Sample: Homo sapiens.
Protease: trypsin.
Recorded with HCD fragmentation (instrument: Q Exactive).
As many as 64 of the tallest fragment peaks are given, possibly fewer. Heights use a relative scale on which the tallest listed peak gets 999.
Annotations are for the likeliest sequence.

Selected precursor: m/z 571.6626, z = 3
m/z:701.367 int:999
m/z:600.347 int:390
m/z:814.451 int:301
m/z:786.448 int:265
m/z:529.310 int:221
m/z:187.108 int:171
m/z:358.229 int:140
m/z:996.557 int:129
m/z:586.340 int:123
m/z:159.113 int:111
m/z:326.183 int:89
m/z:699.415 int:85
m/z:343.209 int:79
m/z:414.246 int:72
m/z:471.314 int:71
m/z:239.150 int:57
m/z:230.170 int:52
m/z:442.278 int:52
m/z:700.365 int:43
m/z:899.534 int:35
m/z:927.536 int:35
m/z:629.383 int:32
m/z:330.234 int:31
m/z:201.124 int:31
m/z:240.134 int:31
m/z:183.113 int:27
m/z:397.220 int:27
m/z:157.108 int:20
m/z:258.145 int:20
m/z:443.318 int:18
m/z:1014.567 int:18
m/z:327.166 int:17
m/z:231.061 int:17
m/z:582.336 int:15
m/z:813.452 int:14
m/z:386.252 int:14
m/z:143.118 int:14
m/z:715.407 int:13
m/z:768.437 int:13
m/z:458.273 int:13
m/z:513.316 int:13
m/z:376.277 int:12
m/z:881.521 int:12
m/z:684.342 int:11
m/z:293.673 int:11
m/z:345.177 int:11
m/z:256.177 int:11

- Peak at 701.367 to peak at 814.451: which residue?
  For a gap of 113.084, the match is leucine or isoleucine (L/I), with residue mass 113.084.

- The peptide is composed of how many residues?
  14 residues in total.

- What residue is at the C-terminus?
  That is alanine (A).

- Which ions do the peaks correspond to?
  187.108 y2
343.209 y3
442.278 y4
529.310 y5
600.347 y6
699.415 y7
786.448 y8
899.534 y9
358.229 b1
471.314 b2
586.340 b3
701.367 b4
814.451 b5
927.536 b6
1014.567 b7
326.183 y3-NH3
582.336 y6-H2O
768.437 y8-H2O
881.521 y9-H2O
684.342 b4-NH3
996.557 b7-H2O
330.234 a1
443.318 a2
183.113 int(LS-H2O)
201.124 int(LS)
231.061 int(DD)
240.134 int(SVA-H2O)
256.177 int(VR)
258.145 int(SVA)
345.177 int(SVAS)
414.246 int(ASVR)
230.170 whole tag

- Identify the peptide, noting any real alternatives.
  [TMT6plex]-QIDDILSVASVRPA
Confidence in the match: high

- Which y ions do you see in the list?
  y2, y3, y4, y5, y6, y7, y8 and y9.

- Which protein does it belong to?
  Aldo-keto reductase family 1 member A1 (AKR1A1, P14550), residues 168 to 181.

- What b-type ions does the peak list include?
  b1, b2, b3, b4, b5, b6 and b7.